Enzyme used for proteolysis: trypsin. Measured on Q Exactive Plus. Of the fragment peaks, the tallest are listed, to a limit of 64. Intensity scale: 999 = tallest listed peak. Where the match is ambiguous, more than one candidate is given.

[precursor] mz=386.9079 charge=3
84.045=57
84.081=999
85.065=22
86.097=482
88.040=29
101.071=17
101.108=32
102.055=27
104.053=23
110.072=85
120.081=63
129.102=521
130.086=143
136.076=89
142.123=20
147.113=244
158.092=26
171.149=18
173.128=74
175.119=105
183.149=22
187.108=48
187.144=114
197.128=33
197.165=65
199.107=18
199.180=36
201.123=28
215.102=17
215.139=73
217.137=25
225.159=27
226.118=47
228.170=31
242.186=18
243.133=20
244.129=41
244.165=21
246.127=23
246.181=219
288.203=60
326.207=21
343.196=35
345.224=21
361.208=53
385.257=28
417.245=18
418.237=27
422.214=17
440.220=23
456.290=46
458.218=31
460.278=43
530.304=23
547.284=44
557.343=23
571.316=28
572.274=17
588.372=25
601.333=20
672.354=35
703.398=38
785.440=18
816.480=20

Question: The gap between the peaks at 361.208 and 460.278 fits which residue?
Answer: That is a gap of 99.070, so it matches valine (V) (residue mass 99.068).

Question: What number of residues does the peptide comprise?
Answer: It contains 10 residues.

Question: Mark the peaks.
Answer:
y1	147.113
y2	246.181
y3	361.208
y4	460.278
y5	588.372
y6	703.398
y7	816.480
b2	242.186
y1-H2O	129.102
y1-NH3	130.086
y2-H2O	228.170
y3-H2O	343.196
b2-NH3	225.159
b3-NH3	326.207
a1	101.108
K-NH3 immonium	84.081
L/I immonium	86.097
D immonium	88.040

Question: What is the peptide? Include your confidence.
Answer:
* KLTLDKVDVK, 0.99

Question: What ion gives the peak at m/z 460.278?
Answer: The identity of the m/z 460.278 peak is y4: the last 4 residues (VDVK), charge 1+.

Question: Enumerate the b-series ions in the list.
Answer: b2.

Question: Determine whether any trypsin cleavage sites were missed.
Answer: After K1 and K6; 2 in total.

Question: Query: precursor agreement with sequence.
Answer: The calculated m/z equals 386.9079; accordingly, the error equals -0.1 ppm.